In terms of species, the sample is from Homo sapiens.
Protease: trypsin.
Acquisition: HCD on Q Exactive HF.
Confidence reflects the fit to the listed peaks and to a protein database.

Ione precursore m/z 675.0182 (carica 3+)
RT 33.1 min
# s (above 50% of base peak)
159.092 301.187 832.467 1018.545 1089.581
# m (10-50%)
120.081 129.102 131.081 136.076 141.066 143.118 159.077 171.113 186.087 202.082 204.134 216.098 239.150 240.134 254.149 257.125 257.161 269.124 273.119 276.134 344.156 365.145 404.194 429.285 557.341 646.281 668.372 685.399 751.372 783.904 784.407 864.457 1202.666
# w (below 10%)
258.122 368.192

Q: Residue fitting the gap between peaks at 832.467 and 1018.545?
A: The interval measures 186.078 and matches tryptophan (W), residue mass 186.079.

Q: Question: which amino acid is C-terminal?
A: K, that is, lysine.

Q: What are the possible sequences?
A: ASQGISNYLAWFQQKPGK
Confidence in the match: 0.99
Next best: none close

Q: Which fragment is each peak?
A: 120.081 [imm F] | 129.102 [y1-H2O] | 131.081 [a2] | 136.076 [imm Y] | 141.066 [b2-H2O] | 143.118 [internal GI-CO] | 159.077 [b2] | 159.092 [imm W] | 171.113 [internal GI] | 186.087 [internal QG] | 202.082 [internal SN] | 204.134 [y2] | 216.098 [internal SQ] | 257.125 [internal QQ] | 257.161 [internal QK] | 258.122 [internal AW] | 269.124 [b3-H2O] | 273.119 [internal SQG] | 276.134 [internal FQ] | 301.187 [y3] | 344.156 [b4] | 365.145 [internal SNY] | 404.194 [internal FQQ] | 429.285 [y4] | 557.341 [y5] | 668.372 [y6-NH3] | 685.399 [y6] | 783.904 [y13 2+] | 784.407 [y13 2+ 13C] | 832.467 [y7] | 1018.545 [y8] | 1089.581 [y9] | 1202.666 [y10]